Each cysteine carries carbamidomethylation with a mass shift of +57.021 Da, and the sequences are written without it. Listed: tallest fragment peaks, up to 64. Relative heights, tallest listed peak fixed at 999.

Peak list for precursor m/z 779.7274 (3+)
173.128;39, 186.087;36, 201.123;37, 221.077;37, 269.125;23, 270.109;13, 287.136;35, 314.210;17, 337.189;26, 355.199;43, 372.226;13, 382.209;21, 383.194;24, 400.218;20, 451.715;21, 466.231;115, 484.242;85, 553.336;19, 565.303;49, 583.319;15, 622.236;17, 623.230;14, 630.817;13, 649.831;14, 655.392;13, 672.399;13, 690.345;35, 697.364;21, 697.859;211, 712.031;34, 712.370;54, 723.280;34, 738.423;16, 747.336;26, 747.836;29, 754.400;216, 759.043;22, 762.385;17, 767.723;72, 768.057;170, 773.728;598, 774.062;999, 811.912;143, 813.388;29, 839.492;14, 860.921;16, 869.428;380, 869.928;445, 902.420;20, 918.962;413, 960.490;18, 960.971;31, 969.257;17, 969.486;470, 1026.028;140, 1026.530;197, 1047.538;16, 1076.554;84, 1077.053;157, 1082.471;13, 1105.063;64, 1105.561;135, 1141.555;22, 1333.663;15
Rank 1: QGTLTVDDIPRPAAPDEETVGR
Est. probability: 99%
Not ruled out: none
Modified residues: none; Intensity explained: 84%; Source protein: Histidinol dehydrogenase (hisD, A0A0D8FRQ7); Protein positions: 22-43; Protein's organism: Ferrimicrobium acidiphilum; Stretches of unproven order: P10-R11, P12-A14, P15-D16, E17-R22
Annotated peaks: 173.128 is TV-CO internal; 186.087 is b2; 201.123 is TV internal; 269.125 is b3-H2O; 270.109 is b3-NH3; 287.136 is b3; 314.210 is LTV internal; 337.189 is PAAP internal; 372.226 is a4; 382.209 is b4-H2O; 383.194 is b4-NH3; 400.218 is b4; 451.715 is y8++; 484.242 is b5-NH3; 690.345 is y6; 697.859 is y13++; 754.400 is y14++; 773.728 is precursor-H2O+++; 774.062 is precursor-NH3+++; 811.912 is y15++; 860.921 is y16-NH3++; 869.428 is y16++; 869.928 is y16++ M+1; 902.420 is y8; 918.962 is y17++; 960.490 is y18-H2O++; 960.971 is y18-NH3++; 969.486 is y18++; 1026.028 is y19++; 1026.530 is y19++ M+1; 1076.554 is y20++; 1077.053 is y20++ M+1; 1105.063 is y21++; 1105.561 is y21++ M+1; 1141.555 is y11

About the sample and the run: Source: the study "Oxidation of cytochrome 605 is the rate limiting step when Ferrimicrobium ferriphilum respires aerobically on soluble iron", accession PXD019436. Species sampled: Ferrimicrobium acidiphilum DSM 19497. Conditions of this sample: strain: DSM 19497; material: cells. Proteolysis was carried out with trypsin. Acquisition: HCD on Orbitrap Fusion.